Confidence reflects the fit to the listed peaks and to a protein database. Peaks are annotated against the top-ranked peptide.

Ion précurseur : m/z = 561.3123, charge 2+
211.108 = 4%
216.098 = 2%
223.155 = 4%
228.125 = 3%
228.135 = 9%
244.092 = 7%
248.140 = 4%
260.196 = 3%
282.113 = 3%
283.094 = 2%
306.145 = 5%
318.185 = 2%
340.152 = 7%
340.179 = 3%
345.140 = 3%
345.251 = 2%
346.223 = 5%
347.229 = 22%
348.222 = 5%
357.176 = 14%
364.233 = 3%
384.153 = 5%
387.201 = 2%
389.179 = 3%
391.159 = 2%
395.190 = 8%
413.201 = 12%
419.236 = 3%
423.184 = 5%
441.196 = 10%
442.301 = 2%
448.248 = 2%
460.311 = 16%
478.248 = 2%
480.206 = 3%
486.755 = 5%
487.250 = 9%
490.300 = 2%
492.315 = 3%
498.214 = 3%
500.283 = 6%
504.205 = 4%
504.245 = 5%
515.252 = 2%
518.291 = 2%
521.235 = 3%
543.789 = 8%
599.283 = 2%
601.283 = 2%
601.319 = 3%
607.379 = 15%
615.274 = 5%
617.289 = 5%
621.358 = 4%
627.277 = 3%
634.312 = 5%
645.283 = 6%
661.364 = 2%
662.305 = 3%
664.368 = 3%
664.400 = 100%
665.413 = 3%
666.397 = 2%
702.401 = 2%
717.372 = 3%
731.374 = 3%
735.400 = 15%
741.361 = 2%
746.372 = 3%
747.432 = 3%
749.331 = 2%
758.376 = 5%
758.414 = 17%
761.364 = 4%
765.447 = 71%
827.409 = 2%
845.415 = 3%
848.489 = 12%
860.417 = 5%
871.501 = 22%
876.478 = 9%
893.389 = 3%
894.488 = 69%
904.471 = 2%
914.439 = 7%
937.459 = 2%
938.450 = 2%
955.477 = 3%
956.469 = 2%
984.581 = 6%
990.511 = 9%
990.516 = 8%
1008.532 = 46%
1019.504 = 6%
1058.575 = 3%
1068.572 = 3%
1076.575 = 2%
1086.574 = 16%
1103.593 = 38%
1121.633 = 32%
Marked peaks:
260.196,y2 +LK
347.229,y3 +S
460.311,y4 +L
607.379,y5 +F
664.400,y6 +G
765.447,y7 +T
894.488,y8 +E
1008.532,y9 +N
228.135,b2 +LN
357.176,b3 +E
442.301,y4-H2O
747.432,y7-H2O
876.478,y8-H2O
990.516,y9-H2O
211.108,b2-NH3
340.152,b3-NH3
441.196,b4-NH3
498.214,b5-NH3
645.283,b6-NH3
758.376,b7-NH3
216.098,int NE-CO
244.092,int NE
306.145,int TGF
345.140,int NET
Peptide: LNETGFLSLK
Reliability: 99%
Modified residues: none
Theoretical neutral mass: 1120.6128 Da
Error: -2.5 ppm
Explained intensity: 52%
Bonds covered: 8 of 9
Observed mass: 1120.610 Da

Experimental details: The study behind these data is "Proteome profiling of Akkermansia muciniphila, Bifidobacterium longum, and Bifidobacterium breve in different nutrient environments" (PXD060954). Biological source: Akkermansia muciniphila ATCC BAA-835. Experimental condition: strain: ATCC BAA-835; treatment: monoculture; medium: BHI base medium; material: cell pellet; time: 24 h. The protease here was trypsin. Acquisition was done on timsTOF Pro.